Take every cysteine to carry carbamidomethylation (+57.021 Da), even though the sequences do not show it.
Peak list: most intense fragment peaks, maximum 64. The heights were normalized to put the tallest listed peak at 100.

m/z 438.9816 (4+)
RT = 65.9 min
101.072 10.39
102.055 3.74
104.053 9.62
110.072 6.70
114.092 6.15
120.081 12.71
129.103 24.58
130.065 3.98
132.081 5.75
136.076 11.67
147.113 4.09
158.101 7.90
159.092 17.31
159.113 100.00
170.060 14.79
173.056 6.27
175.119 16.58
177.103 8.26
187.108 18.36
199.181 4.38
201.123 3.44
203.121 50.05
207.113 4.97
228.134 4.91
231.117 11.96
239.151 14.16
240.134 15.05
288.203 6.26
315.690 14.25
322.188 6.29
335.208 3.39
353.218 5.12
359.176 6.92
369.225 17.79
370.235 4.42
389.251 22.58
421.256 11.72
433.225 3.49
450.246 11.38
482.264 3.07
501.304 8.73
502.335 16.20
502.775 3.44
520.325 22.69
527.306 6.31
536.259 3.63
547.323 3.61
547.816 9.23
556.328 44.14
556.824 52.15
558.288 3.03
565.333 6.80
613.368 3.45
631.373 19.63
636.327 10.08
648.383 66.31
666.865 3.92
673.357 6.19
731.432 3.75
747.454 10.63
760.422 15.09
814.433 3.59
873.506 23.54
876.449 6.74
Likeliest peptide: WYASLQKPSWHPPR
Confidence: 90%
Other possibilities: -
PTMs: none; Molecular formula: C84H117N23O19; Monoisotopic mass: 1751.8896 Da; Mass error: +4.4 ppm; From protein: Translocator protein (Tspo, P50637); Observed mass: 1751.897 Da; Stretches of unproven order: W1-A3, S4-Q6, P8-H11
Labelled peaks: 369.23 [y3], 159.09 [immonium W], 175.12 [y1], 136.08 [immonium Y], 101.07 [immonium Q], 876.45 [y7], 110.07 [immonium H], 666.87 [y11(2+)], 502.78 [y8(2+)], 558.29 [y9-NH3(2+)]

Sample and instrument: The sample was sourced from Mus musculus. Sample conditions: genotype: wild type; health: healthy. Cleavage enzyme: trypsin. Data were collected with HCD fragmentation on Q Exactive HF-X.